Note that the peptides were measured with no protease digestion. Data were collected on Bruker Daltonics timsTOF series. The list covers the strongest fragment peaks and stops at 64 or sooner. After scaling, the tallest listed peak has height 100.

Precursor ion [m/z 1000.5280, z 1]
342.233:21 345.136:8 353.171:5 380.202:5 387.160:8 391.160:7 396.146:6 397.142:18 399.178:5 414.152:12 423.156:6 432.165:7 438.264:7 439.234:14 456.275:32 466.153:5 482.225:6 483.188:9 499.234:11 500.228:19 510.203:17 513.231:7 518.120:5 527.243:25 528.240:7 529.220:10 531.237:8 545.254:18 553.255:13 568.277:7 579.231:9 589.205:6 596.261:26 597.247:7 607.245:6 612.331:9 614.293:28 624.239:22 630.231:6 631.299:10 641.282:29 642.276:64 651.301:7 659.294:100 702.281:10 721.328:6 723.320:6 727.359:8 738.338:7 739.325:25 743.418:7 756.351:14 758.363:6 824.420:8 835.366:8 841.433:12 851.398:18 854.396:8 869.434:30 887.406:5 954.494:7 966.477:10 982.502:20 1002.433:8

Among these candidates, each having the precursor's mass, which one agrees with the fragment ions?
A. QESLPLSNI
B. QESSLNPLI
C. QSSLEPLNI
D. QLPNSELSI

Which one? B, QESSLNPLI.

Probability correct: 99%
Peak identities: 342.233 [y3], 345.136 [b3], 414.152 [b4-H2O], 432.165 [b4], 438.264 [y4-H2O], 456.275 [y4], 527.243 [b5-H2O], 528.240 [b5-H2O isotope], 545.254 [b5], 631.299 [a6], 641.282 [b6-H2O], 642.276 [b6-NH3], 659.294 [b6], 738.338 [b7-H2O], 739.325 [b7-NH3], 743.418 [y7], 756.351 [b7], 841.433 [a8], 851.398 [b8-H2O], 869.434 [b8], 982.502 [parent-H2O]